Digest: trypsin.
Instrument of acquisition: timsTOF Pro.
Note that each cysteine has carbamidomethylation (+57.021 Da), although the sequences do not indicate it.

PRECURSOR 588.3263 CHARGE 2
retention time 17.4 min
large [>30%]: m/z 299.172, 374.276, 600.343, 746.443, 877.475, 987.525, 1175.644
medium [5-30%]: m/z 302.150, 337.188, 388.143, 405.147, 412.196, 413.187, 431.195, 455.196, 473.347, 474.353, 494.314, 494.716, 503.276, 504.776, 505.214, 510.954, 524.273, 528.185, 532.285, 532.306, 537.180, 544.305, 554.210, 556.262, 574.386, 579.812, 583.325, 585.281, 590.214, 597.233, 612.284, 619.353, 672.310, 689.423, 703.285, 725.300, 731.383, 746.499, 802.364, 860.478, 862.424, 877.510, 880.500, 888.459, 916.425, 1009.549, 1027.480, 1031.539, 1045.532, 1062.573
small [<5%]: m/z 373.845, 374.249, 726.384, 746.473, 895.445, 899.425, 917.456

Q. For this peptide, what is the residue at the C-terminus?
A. Lysine, i.e. K.

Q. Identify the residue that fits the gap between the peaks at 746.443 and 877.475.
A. Observed difference: 131.032. Matching residue: methionine (M). Residue mass: 131.040.

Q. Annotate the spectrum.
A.
- y3+ +KVK, 374.276
- y4+ +V, 473.347
- y5+ +T, 574.386
- y6+ +D, 689.423
- y7+ +G, 746.443
- y8+ +M, 877.475
- y9++ +Q, 503.276
- y10+ +G, 1062.573
- b3+ +LGQ, 299.172
- b8+, 802.364
- y9-H2O+, 987.525
- y10-NH3+, 1045.532
- b4-H2O+, 412.196
- b4-NH3+, 413.187
- prec-NH3++, 579.812
- prec+, 1175.644
- MGDT internal, 405.147

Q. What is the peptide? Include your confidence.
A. LGQMGDTVKVK
Est. probability: 99%

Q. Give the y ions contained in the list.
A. y3, y4, y5, y6, y7, y8, y9 and y10.

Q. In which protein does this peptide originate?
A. Large ribosomal subunit protein bL9 (rplI, Q57ER5), residues 12 to 22.

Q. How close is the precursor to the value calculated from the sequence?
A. 0.0 ppm, based on a calculated m/z of 588.3263.